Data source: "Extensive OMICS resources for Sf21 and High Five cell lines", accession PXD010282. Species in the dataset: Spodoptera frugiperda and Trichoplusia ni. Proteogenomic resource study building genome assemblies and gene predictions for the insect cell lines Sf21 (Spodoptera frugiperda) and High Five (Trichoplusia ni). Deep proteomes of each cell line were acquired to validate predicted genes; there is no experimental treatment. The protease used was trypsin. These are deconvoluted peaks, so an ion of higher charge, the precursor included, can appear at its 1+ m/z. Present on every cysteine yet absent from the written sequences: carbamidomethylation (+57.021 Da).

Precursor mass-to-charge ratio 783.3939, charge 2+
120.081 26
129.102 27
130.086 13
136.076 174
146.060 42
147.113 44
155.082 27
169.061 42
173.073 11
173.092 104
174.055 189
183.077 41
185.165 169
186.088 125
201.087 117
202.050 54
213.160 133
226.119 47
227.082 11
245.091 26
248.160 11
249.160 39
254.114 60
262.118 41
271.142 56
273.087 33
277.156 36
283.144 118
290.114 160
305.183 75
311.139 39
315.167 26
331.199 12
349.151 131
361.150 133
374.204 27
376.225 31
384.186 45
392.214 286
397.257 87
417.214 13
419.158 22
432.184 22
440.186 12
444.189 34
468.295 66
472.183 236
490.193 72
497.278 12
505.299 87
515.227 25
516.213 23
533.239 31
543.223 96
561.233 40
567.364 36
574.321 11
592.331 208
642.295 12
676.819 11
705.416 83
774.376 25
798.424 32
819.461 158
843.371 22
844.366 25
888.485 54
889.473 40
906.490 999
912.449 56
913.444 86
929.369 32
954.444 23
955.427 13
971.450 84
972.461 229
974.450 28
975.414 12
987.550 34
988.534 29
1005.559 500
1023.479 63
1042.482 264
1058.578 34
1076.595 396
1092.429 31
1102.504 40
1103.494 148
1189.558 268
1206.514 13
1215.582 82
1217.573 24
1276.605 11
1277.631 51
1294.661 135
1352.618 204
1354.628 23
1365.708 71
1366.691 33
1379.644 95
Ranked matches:
* EAAW(diox)AVSNLSISGTK, probability 0.90
Modified residues: dioxidation on W4; Matched intensity: 54%; Bonds covered: 13 of 14; Measured neutral mass: 1564.773 Da
Peak identities: 129.102: y1-H2O, 130.086: y1-NH3, 147.113: y1, 173.092: a2, 183.077: b2-H2O, 201.087: b2, 248.160: y2, 254.114: b3-H2O, 262.118: internal-AW(diox)-CO, 290.114: internal-AW(diox), 305.183: y3, 315.167: internal-SNL, 361.150: internal-AAW(diox), 374.204: y4-H2O, 392.214: y4, 472.183: b4-H2O, 490.193: b4, 505.299: y5, 533.239: a5, 543.223: b5-H2O, 561.233: b5, 574.321: y6-H2O, 592.331: y6, 642.295: b6-H2O, 705.416: y7, 819.461: y8, 843.371: b8-H2O, 888.485: y9-H2O, 906.490: y9, 974.450: b9, 987.550: y10-H2O, 988.534: y10-NH3, 1005.559: y10, 1058.578: y11-H2O, 1076.595: y11, 1277.631: y12-NH3, 1294.661: y12, 1365.708: y13